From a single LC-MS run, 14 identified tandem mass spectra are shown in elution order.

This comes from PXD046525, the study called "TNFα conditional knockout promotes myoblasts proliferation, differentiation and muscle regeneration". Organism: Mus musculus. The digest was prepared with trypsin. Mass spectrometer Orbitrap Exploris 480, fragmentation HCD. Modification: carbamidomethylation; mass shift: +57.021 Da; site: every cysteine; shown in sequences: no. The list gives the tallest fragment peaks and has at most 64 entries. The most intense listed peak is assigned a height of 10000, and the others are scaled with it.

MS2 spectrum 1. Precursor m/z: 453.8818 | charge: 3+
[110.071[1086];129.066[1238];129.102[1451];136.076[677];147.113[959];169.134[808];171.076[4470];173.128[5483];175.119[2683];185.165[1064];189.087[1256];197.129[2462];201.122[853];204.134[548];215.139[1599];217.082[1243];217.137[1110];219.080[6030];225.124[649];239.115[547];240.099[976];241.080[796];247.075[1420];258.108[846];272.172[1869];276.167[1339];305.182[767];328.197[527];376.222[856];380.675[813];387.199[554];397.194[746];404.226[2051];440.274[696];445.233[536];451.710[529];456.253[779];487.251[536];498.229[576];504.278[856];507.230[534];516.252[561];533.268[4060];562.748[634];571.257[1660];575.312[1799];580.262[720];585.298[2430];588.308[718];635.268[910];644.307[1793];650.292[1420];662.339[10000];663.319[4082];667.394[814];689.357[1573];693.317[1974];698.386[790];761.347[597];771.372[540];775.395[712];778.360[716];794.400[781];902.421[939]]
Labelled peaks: 110.071 -> immonium H, 173.128 -> a2, 175.119 -> y1, 201.122 -> b2, 440.274 -> y3, 451.710 -> y7^2, 507.230 -> y8-17^2, 571.257 -> b5-18, 580.262 -> y9^2, 771.372 -> y6, 902.421 -> y7
Suggested sequence: SIEQMDTDHKR - 98%
Modified residues: none; Calculated mass: 1358.6249 Da; Cleavages seen: 5 of 10; Species: Mus musculus
Probable co-eluting peptide: KAQQELEEQTR, 3+, precursor 453.90. Ions: 276.167 -> y2, 328.197 -> b3, 404.226 -> y3, 456.253 -> b4, 533.268 -> y4, 585.298 -> b5, 698.386 -> b6, 775.395 -> y6

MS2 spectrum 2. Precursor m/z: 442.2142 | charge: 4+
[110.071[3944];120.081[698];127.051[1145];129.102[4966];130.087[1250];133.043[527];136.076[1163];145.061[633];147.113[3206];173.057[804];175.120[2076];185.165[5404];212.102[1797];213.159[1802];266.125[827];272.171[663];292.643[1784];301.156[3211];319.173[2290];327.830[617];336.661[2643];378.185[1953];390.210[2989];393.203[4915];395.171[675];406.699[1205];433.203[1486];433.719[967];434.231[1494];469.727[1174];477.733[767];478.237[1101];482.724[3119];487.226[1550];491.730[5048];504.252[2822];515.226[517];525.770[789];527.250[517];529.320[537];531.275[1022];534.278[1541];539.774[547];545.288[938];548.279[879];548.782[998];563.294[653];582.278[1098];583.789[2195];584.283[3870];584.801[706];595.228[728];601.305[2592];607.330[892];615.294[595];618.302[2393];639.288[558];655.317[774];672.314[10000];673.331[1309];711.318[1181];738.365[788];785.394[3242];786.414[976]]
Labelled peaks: 110.071 -> immonium H, 175.120 -> y1, 390.210 -> y3, 406.699 -> y7^2, 477.733 -> y9^2, 504.252 -> y10-18^2, 539.774 -> y11-18^2, 548.782 -> y11^2
Suggested sequence: GASVEPEAAAALGDHQSR - 85%
Modified residues: none; Calculated mass: 1764.8391 Da; Cleavages seen: 5 of 17; Species: Mus musculus

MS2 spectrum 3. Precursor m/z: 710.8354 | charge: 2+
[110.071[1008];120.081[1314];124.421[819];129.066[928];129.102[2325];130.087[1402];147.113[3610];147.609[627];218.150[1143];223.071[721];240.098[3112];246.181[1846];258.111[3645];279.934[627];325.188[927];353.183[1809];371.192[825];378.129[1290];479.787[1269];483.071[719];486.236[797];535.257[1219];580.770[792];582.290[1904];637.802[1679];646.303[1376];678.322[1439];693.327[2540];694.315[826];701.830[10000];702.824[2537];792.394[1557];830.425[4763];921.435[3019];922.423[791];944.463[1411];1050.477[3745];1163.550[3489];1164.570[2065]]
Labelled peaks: 129.102 -> y1-18, 130.087 -> y1-17, 147.113 -> y1, 240.098 -> b2-18, 246.181 -> y2, 258.111 -> b2, 353.183 -> b3-18, 371.192 -> b3, 535.257 -> y4, 582.290 -> y9^2, 637.802 -> y10-17^2, 646.303 -> y10^2, 701.830 -> precursor-18^2, 792.394 -> y6, 921.435 -> y7, 1050.477 -> y8, 1163.550 -> y9
Suggested sequence: EQLEEKECEVK - 99%
Modified residues: only the fixed ones; Calculated mass: 1419.6552 Da; Cleavages seen: 8 of 10; Species: Mus musculus

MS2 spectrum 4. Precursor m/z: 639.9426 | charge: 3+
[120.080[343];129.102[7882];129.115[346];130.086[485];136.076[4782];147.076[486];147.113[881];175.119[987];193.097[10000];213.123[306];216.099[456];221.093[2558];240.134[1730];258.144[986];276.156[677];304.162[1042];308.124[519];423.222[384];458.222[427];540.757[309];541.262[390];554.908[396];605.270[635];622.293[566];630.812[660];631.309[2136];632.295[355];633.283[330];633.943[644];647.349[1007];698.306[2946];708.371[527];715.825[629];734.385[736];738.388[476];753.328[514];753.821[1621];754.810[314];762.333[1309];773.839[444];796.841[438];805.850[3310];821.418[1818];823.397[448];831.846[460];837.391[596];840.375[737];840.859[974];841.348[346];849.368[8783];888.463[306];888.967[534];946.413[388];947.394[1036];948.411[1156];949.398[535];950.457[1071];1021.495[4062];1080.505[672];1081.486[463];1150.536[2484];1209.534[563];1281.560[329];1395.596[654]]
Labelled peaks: 120.080 -> immonium F, 129.102 -> y1-18, 129.115 -> immonium R, 130.086 -> y1-17, 136.076 -> immonium Y, 147.113 -> y1, 193.097 -> a2, 216.099 -> internal SQ, 221.093 -> b2, 258.144 -> y2-18, 276.156 -> y2, 308.124 -> b3, 423.222 -> y3, 540.757 -> y8^2, 541.262 -> y8^2 isotope, 605.270 -> y9^2, 633.943 -> precursor-18^3, 698.306 -> y11^2, 708.371 -> y5, 753.328 -> y12-18^2, 753.821 -> y12-17^2, 762.333 -> y12^2, 796.841 -> y13-18^2, 805.850 -> y13^2, 823.397 -> y6, 840.375 -> y14-18^2, 840.859 -> y14-17^2, 849.368 -> y14^2, 1080.505 -> y8, 1209.534 -> y9, 1395.596 -> y11
Suggested sequence: GYSSQDAEEQDREFEK - 99%
Modified residues: none; Calculated mass: 1916.8024 Da; Cleavages seen: 11 of 15; Species: Mus musculus
Probable co-eluting peptide: KEAESSPFVER, 2+, precursor 639.82. Ions: 175.119 -> y1, 304.162 -> y2, 458.222 -> b4, 647.349 -> y5, 734.385 -> y6, 821.418 -> y7, 950.457 -> y8, 1021.495 -> y9, 1150.536 -> y10

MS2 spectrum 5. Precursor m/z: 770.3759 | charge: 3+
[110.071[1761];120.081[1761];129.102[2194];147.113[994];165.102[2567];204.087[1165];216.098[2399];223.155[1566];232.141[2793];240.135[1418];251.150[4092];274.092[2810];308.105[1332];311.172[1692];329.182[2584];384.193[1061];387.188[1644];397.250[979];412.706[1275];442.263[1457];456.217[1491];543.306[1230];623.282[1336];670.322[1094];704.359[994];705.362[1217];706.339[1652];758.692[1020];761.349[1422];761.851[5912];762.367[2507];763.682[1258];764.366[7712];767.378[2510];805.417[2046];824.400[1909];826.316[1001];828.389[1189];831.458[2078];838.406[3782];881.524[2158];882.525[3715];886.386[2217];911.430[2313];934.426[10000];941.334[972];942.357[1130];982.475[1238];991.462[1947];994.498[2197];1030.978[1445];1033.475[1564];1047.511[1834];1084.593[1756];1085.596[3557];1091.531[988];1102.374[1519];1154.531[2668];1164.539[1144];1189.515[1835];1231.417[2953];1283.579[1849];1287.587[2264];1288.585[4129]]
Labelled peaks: 110.071 -> immonium H, 216.098 -> b2, 232.141 -> y2, 311.172 -> b3-18, 329.182 -> b3, 384.193 -> y7^2, 412.706 -> y8^2, 442.263 -> b4, 456.217 -> y9^2, 670.322 -> y6, 764.366 -> precursor-18^3, 767.378 -> y7, 824.400 -> y8, 828.389 -> y16^2, 911.430 -> y9, 934.426 -> y18^2, 982.475 -> y10, 1030.978 -> b20-17^2, 1047.511 -> y20^2
Suggested sequence: QSLLPDKEGTEEASGPSHVDGR - 90%
Modified residues: none; Calculated mass: 2308.0931 Da; Cleavages seen: 10 of 21; Species: Mus musculus

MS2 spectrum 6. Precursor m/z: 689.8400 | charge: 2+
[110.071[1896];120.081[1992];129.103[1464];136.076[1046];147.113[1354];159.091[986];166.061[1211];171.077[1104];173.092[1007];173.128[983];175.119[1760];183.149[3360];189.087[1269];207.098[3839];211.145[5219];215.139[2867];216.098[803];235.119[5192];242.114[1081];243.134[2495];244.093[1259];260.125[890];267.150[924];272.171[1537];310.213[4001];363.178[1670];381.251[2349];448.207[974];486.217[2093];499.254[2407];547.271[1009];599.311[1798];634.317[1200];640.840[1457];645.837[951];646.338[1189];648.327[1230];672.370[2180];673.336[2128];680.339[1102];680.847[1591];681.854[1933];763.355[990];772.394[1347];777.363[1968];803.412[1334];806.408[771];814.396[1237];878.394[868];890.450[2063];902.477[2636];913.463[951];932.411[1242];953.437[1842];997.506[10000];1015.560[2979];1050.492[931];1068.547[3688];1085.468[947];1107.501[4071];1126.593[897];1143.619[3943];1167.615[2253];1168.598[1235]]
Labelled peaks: 189.087 -> y2-18, 207.098 -> y2, 215.139 -> a2, 243.134 -> b2, 260.125 -> y3-18, 448.207 -> y5-18, 486.217 -> b4, 547.271 -> y6-18, 599.311 -> b5, 763.355 -> y8-17, 814.396 -> b7, 913.463 -> b8
Suggested sequence: LEQDISQVTSATS - 99%
Modified residues: none; Calculated mass: 1377.6624 Da; Cleavages seen: 6 of 12; Species: Mus musculus

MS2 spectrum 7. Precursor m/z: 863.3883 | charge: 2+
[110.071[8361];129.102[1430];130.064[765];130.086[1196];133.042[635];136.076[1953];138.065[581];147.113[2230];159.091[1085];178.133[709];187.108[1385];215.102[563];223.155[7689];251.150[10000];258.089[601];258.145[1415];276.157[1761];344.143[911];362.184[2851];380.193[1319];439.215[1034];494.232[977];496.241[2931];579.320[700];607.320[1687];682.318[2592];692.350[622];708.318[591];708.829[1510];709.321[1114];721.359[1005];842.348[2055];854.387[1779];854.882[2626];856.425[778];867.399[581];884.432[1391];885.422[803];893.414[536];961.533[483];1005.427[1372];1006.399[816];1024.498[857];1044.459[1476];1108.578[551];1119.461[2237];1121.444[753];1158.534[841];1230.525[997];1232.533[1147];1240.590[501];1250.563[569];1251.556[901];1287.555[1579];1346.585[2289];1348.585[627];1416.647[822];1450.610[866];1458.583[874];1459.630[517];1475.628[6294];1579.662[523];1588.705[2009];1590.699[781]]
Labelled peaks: 110.071 -> immonium H, 129.102 -> y1-18, 130.086 -> y1-17, 133.042 -> immonium C(cam), 136.076 -> immonium Y, 147.113 -> y1, 159.091 -> immonium W, 223.155 -> a2, 251.150 -> b2, 258.145 -> y2-18, 276.157 -> y2, 362.184 -> b3-18, 380.193 -> b3, 439.215 -> y3, 494.232 -> b4, 496.241 -> y4, 607.320 -> b5, 682.318 -> y5, 721.359 -> b6, 842.348 -> y6, 854.387 -> precursor-18^2, 854.882 -> precursor-17^2, 867.399 -> b7-17, 884.432 -> b7, 1005.427 -> y7, 1044.459 -> b8, 1119.461 -> y8, 1230.525 -> b9, 1232.533 -> y9, 1287.555 -> b10, 1346.585 -> y10, 1450.610 -> b11, 1458.583 -> y11-17, 1475.628 -> y11, 1579.662 -> b12, 1588.705 -> y12
Suggested sequence: HLENLNYCWGYEK - 99%
Modified residues: only the fixed ones; Calculated mass: 1724.7617 Da; Cleavages seen: 12 of 12; Species: Mus musculus

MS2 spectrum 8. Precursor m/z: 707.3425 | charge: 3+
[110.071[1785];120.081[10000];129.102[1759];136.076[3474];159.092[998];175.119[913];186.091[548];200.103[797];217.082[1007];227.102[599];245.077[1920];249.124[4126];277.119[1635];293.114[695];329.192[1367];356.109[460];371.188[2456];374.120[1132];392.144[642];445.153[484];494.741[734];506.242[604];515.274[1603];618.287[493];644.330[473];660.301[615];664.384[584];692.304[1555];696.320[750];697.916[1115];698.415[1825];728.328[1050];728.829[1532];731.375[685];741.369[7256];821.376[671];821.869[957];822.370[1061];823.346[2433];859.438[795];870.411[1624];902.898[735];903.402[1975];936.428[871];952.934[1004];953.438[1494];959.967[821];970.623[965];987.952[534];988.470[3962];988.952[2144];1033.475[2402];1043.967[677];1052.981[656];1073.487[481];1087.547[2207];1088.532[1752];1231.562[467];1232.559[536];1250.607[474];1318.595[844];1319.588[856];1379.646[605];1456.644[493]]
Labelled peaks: 136.076 -> immonium Y, 159.092 -> immonium W, 175.119 -> y1, 329.192 -> y3, 371.188 -> y6^2, 494.741 -> b8^2, 515.274 -> y4, 618.287 -> b5, 731.375 -> b6, 741.369 -> y6, 859.438 -> b7, 870.411 -> y7, 936.428 -> b15-17^2, 987.952 -> y16-17^2, 988.470 -> b8, 1033.475 -> y8, 1087.547 -> b9, 1250.607 -> b10, 1379.646 -> b11
Suggested sequence: KLSECLQEVYEPEWPGR - 99%
Modified residues: only the fixed ones; Calculated mass: 2119.0044 Da; Cleavages seen: 10 of 16; Species: Mus musculus
Probable co-eluting peptide: FEDEEAQAVYWHSSAHIMGEAMER, 4+, precursor 706.56. Ions: 277.119 -> b2, 392.144 -> b3, 506.242 -> y4, 692.304 -> y6, 823.346 -> y7, 1073.487 -> y9, 1231.562 -> y11, 1318.595 -> y12

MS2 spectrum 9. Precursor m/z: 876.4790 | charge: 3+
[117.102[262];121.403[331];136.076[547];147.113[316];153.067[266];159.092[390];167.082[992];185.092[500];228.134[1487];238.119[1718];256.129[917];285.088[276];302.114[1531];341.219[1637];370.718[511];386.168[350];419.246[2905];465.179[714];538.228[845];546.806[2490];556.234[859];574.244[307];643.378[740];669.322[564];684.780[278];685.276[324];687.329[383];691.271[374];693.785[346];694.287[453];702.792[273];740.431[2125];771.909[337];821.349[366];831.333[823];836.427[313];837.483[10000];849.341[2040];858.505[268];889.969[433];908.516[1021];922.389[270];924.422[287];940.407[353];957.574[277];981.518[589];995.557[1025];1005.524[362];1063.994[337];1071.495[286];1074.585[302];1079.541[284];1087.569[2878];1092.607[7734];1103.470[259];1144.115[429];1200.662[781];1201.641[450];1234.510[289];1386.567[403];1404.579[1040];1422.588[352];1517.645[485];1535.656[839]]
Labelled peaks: 147.113 -> y1, 228.134 -> b2, 341.219 -> b3, 771.909 -> b13^2, 957.574 -> y10, 981.518 -> y18^2, 1087.569 -> y20^2, 1144.115 -> y21^2, 1200.662 -> y22^2
Suggested sequence: VQLLPDHREPEEVQGGVNIALSVK - 90%
Modified residues: none; Calculated mass: 2626.4079 Da; Cleavages seen: 7 of 23; Species: Mus musculus
Probable co-eluting peptide: WDYPEGTPSGGSSTLPSAPPPASAGLK, 3+, precursor 876.43. Ions: 302.114 -> b2, 465.179 -> b3, 643.378 -> y7, 691.271 -> b5, 740.431 -> y8, 837.483 -> y9, 849.341 -> b7, 995.557 -> y11, 1092.607 -> y12, 1234.510 -> b12, 1422.588 -> b14

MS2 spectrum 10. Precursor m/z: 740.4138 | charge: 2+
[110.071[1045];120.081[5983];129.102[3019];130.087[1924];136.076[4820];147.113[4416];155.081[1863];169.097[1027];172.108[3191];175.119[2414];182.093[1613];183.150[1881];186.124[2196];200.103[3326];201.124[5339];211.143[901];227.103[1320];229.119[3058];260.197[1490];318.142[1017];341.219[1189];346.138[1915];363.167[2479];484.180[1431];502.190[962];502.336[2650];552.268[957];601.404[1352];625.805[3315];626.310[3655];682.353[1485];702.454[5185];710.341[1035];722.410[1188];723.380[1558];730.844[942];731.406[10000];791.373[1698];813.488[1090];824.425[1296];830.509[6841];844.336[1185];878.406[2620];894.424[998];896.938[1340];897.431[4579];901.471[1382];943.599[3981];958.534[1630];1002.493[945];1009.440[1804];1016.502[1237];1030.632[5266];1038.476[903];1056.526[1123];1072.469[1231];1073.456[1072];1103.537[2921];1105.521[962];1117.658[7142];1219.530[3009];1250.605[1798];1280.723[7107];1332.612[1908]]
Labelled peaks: 136.076 -> immonium Y, 172.108 -> a2, 175.119 -> y1, 182.093 -> b2-18, 200.103 -> b2, 201.124 -> internal SL, 346.138 -> b3-17, 363.167 -> b3, 502.336 -> y4, 601.404 -> y5, 702.454 -> y6, 731.406 -> precursor-18^2, 813.488 -> y7-17, 830.509 -> y7, 943.599 -> y8, 1030.632 -> y9, 1117.658 -> y10, 1280.723 -> y11
Suggested sequence: QAYSSLQTVTLLR - 99%
Modified residues: none; Calculated mass: 1478.8093 Da; Cleavages seen: 9 of 12; Species: Mus musculus

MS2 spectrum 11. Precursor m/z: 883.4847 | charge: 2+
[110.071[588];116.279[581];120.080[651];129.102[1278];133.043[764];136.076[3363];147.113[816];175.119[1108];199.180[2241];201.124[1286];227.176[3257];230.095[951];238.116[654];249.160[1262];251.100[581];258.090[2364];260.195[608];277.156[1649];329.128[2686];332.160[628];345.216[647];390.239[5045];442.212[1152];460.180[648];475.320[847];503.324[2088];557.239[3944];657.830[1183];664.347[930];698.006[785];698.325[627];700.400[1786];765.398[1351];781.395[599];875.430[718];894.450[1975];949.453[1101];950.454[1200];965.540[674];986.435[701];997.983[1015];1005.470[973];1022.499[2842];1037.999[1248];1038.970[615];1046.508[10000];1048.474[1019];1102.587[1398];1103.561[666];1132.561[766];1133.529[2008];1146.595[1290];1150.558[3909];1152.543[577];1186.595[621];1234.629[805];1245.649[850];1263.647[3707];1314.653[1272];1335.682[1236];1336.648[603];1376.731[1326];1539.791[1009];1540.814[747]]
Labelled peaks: 129.102 -> y1-18, 136.076 -> immonium Y, 147.113 -> y1, 199.180 -> a2, 227.176 -> b2, 249.160 -> internal LY-28, 260.195 -> y2, 277.156 -> internal LY, 390.239 -> b3, 503.324 -> b4, 664.347 -> y6, 765.398 -> y7, 894.450 -> y8, 1005.470 -> y9-17, 1022.499 -> y9, 1132.561 -> y10-18, 1133.529 -> y10-17, 1150.558 -> y10, 1245.649 -> y11-18, 1263.647 -> y11, 1376.731 -> y12, 1539.791 -> y13
Suggested sequence: LLYLLQQETSSTELK - 99%
Modified residues: none; Calculated mass: 1764.9509 Da; Cleavages seen: 10 of 14; Species: Mus musculus

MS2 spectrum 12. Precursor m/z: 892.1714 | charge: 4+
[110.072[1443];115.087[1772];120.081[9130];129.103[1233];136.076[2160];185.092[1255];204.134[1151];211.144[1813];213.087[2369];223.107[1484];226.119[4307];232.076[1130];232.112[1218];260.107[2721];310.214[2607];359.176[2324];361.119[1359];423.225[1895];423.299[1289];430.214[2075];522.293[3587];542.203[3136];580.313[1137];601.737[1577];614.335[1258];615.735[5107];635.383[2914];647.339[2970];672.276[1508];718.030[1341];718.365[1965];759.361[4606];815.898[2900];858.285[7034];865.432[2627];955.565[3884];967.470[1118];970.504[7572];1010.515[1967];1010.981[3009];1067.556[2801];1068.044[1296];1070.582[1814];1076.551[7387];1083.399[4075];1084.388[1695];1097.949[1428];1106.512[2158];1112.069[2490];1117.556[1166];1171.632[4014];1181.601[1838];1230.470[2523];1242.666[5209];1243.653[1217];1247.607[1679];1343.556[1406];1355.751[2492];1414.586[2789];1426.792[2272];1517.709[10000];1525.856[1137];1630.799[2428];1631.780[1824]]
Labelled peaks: 110.072 -> immonium H, 120.081 -> immonium F, 129.103 -> y1-18, 185.092 -> internal PD-28, 204.134 -> y2, 211.144 -> internal PL, 213.087 -> internal PD, 226.119 -> internal PQ, 310.214 -> internal PLV, 423.225 -> internal PDPL, 423.299 -> internal PLVI, 522.293 -> internal PDPLV, 542.203 -> b9^2, 580.313 -> y5, 615.735 -> b10^2, 647.339 -> y17^3, 672.276 -> b11^2, 718.030 -> y19^3, 718.365 -> y19^3 isotope, 759.361 -> y13^2, 815.898 -> y14^2, 858.285 -> b7, 865.432 -> y15^2, 970.504 -> y17^2, 1068.044 -> y19-17^2, 1076.551 -> y19^2, 1083.399 -> b9, 1112.069 -> y20^2, 1230.470 -> b10, 1343.556 -> b11, 1414.586 -> b12, 1517.709 -> y13, 1630.799 -> y14
Suggested sequence: AHMEDNCPQFLAPDPLVIPMNHETEVTFQGK - 90%
Modified residues: only the fixed ones; Calculated mass: 3564.6476 Da; Cleavages seen: 11 of 30

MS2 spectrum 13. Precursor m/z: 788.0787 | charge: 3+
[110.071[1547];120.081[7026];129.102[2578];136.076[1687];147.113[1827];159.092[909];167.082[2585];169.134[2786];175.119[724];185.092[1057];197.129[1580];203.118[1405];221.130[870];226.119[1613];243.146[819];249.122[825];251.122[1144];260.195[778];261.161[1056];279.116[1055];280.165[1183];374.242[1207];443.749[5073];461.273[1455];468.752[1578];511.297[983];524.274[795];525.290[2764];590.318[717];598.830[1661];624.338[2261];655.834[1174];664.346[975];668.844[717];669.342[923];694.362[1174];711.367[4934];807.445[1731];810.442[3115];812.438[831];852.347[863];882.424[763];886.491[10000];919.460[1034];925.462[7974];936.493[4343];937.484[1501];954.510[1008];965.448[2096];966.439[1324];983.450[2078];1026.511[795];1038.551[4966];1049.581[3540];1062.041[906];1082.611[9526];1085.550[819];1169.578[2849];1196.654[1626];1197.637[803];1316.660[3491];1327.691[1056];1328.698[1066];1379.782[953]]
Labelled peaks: 120.081 -> immonium F, 129.102 -> y1-18, 136.076 -> immonium Y, 147.113 -> y1, 221.130 -> a2, 249.122 -> b2, 260.195 -> y2, 443.749 -> y8^2, 852.347 -> b7-18, 886.491 -> y8, 965.448 -> b8-18, 983.450 -> b8, 1082.611 -> y10, 1379.782 -> y13
Suggested sequence: TFQYQDSLPSLPVPALEESLK - 90%
Modified residues: none; Calculated mass: 2361.2104 Da; Cleavages seen: 6 of 20; Species: Mus musculus

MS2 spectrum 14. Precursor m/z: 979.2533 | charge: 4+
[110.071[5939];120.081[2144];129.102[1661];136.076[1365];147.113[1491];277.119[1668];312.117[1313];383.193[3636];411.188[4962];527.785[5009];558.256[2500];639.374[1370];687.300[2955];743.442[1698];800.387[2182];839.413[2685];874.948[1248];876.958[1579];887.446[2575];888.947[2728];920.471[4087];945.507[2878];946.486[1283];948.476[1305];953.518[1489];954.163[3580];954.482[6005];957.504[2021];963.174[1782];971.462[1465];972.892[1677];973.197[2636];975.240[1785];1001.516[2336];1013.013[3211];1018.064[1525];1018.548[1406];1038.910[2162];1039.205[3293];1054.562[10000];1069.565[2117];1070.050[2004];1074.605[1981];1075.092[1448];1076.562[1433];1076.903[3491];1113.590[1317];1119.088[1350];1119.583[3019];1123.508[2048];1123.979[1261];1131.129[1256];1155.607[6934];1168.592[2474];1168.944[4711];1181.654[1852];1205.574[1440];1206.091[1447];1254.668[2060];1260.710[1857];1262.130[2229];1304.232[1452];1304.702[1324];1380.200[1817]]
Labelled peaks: 110.071 -> immonium H, 120.081 -> immonium F, 129.102 -> y1-18, 136.076 -> immonium Y, 147.113 -> y1, 277.119 -> internal FE, 312.117 -> b3, 383.193 -> a4, 411.188 -> b4, 527.785 -> y10^2, 558.256 -> b5, 687.300 -> b6, 800.387 -> b7, 839.413 -> b15^2, 887.446 -> b23^3, 888.947 -> b16^2, 920.471 -> b24^3, 954.163 -> b25^3, 957.504 -> y9, 1013.013 -> y18^2, 1054.562 -> y10, 1069.565 -> y19^2, 1076.562 -> y29^3, 1076.903 -> y29^3 isotope, 1119.088 -> y20^2, 1119.583 -> y30^3, 1155.607 -> y11, 1168.592 -> y31^3, 1205.574 -> b21^2, 1254.668 -> y12, 1262.130 -> b22^2, 1380.200 -> b24^2
Suggested sequence: [Gln->pyro-Glu]-QEAVFEILDKPGETHVIPYEMLHVTPPMSAPDVLK - 90%
Modified residues: cyclisation to pyroglutamate on the N-terminus; Calculated mass: 3912.9682 Da; Cleavages seen: 15 of 34; Species: Mus musculus